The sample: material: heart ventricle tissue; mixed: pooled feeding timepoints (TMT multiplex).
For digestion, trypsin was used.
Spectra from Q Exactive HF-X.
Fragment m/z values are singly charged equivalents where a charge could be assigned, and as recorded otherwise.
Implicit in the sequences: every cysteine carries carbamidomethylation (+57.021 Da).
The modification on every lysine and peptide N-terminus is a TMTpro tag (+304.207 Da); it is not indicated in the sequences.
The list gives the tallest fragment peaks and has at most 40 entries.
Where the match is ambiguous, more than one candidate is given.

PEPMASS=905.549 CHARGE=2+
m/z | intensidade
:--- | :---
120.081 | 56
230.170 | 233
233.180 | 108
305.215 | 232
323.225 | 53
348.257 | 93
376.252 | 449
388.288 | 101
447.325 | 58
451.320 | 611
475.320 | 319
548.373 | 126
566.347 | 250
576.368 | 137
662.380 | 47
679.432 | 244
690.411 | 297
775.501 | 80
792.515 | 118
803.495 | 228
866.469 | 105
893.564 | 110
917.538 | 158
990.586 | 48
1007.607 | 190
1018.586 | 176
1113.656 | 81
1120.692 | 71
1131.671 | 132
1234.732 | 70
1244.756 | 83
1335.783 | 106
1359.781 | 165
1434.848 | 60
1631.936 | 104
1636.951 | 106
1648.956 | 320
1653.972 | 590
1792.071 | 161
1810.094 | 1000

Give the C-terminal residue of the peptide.
Lysine [K].

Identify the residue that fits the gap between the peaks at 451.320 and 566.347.
Between the peaks lies a gap of 115.027, matching aspartate (D), for which the residue mass is 115.027.

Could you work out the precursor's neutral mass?
The m/z less the proton mass (1.00728), all multiplied by 2, is 1809.083 Da.

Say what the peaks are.
tag ion at 305.22; a1+ at 348.26; b1+ at 376.25; a2+ at 447.33; y1+ at 451.32; b2+ at 475.32; a3+ at 548.37; y2+ at 566.35; b3+ at 576.37; y3+ at 679.43; b4+ at 690.41; a5+ at 775.50; y4+ at 792.52; b5+ at 803.50; y5+ at 893.56; b6+ at 917.54; y6-NH3+ at 990.59; y6+ at 1007.61; b7+ at 1018.59; b8-H2O+ at 1113.66; y7+ at 1120.69; b8+ at 1131.67; y8+ at 1234.73; b9+ at 1244.76; y9+ at 1335.78; b10+ at 1359.78; y10+ at 1434.85; precursor+ at 1810.09

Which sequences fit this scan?
1. AVTNINTLLDK	99%

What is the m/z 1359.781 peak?
Peak at m/z 1359.781, assigned b10+: the first 10 residues (AVTNINTLLD), charge 1+.

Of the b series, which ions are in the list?
b1, b2, b3, b4, b5, b6, b7, b8, b9 and b10.

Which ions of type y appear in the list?
y1, y2, y3, y4, y5, y6, y7, y8, y9 and y10.